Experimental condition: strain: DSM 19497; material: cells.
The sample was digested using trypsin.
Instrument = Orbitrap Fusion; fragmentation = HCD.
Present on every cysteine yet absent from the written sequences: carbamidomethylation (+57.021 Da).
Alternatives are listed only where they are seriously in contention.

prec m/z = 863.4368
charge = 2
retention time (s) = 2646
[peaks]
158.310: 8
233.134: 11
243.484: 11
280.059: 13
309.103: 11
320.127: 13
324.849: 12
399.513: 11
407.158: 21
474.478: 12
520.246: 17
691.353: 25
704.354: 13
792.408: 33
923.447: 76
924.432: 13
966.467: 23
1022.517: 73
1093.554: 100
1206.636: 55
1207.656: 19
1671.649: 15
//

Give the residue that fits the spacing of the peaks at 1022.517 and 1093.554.
Spacing 71.037 -> alanine (A), residue mass 71.037.

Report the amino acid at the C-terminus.
Arginine (R).

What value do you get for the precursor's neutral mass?
1724.859 Da, which is the difference m/z − 1.00728 multiplied by 2.

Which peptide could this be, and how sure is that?
YNELLAVMTGMTVQR (confidence 99%)

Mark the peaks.
mz,ion
691.353,y6
792.408,y7
923.447,y8
1022.517,y9
1093.554,y10
1206.636,y11
407.158,b3
520.246,b4